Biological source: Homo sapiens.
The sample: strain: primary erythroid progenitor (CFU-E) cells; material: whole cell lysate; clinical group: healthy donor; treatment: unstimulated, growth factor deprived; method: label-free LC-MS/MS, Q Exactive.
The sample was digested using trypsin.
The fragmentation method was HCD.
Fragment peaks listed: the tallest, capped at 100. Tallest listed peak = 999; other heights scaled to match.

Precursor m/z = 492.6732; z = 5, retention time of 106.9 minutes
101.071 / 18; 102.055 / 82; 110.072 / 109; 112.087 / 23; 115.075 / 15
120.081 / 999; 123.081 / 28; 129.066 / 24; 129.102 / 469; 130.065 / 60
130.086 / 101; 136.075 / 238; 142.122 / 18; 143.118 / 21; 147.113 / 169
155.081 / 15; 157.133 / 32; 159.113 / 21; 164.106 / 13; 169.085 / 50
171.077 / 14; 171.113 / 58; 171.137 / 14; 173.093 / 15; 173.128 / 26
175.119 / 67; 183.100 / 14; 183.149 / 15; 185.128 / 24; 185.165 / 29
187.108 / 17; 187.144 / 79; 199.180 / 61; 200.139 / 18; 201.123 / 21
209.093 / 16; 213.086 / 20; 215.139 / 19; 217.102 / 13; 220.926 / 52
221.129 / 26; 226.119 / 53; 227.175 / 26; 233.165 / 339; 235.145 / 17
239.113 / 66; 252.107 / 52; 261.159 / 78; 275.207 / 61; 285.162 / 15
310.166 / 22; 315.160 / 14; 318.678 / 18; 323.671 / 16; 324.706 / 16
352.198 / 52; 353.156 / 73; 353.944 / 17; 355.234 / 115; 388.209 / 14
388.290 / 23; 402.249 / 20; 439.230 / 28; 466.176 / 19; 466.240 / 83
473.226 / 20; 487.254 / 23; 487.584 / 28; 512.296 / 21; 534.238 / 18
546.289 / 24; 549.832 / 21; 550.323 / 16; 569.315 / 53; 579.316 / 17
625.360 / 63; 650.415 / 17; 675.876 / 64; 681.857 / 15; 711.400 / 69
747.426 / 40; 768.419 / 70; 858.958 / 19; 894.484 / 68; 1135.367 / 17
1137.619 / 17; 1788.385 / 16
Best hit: FLITHNPTNATLNKFTEELKK
Estimated confidence: confident
Mods: none | Error: +3.1 ppm | Matched intensity: 68% | Backbone bonds with an ion: 10 of 20 | Source protein: Protein tyrosine phosphatase type IVA 2 (PTP4A2, Q12974) | Location: 16-36 | Protein's organism: Homo sapiens | Neutral mass: 2458.330 Da
Assigned peaks:
147.113 → y1
275.207 → y2
388.290 → y3
747.426 → y6
894.484 → y7
625.360 → y10++
675.876 → y11++
711.400 → y12++
768.419 → y13++
261.159 → b2
129.102 → y1-H2O
130.086 → y1-NH3
439.230 → y7-NH3++
858.958 → y15-NH3++
546.289 → b10-H2O++
233.165 → a2
155.081 → internal AT-H2O
173.093 → internal AT
187.144 → internal IT-CO
199.180 → internal LI-CO
215.139 → internal IT
227.175 → internal LI
239.113 → internal TH
252.107 → internal HN
352.198 → internal ITH
353.156 → internal THN
466.240 → internal ITHN
473.226 → internal TEEL
102.055 → immonium E
110.072 → immonium H
120.081 → immonium F